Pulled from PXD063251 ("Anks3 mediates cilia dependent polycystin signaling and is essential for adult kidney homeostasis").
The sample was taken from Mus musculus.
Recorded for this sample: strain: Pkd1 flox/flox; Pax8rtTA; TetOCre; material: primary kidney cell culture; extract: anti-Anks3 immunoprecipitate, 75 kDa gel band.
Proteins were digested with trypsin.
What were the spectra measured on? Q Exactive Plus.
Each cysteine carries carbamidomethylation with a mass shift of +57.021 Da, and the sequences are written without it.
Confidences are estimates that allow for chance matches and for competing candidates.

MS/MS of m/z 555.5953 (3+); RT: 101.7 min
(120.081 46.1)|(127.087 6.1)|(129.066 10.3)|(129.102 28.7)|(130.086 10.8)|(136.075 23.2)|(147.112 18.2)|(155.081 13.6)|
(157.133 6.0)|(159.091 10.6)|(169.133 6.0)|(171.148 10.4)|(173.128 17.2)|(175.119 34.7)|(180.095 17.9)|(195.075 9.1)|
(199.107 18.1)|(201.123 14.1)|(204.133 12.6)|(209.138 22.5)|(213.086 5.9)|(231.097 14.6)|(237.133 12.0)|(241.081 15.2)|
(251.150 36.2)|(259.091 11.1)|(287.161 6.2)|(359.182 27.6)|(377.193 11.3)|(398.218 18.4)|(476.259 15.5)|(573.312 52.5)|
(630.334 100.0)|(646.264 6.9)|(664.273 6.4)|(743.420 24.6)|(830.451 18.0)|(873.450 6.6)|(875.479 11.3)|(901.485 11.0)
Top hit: EEPTFCASLGPVW[+15.9949]R [90%]
PTMs: oxidation on W13 | Monoisotopic mass: 1663.7664 Da | Explained intensity: 64% | Bond coverage: 9 of 13 | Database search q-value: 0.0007 | From protein: Ankyrin repeat and SAM domain-containing protein 3 (Anks3, Q9CZK6) | Species: Mus musculus | Measured neutral mass: 1663.764 Da
Annotation:
imm(F): 120.08
int GP-CO: 127.09
int GP: 155.08
imm(W): 159.09
int SL-CO: 173.13
y1+: 175.12
int PT: 199.11
int SL: 201.12
a2+: 231.10
b2-H2O+: 241.08
b2+: 259.09
y4++: 287.16
y2-H2O+: 359.18
y2+: 377.19
y3+: 476.26
y4+: 573.31
y5+: 630.33
int PTFCAS: 664.27
y6+: 743.42
y7+: 830.45
y8+: 901.49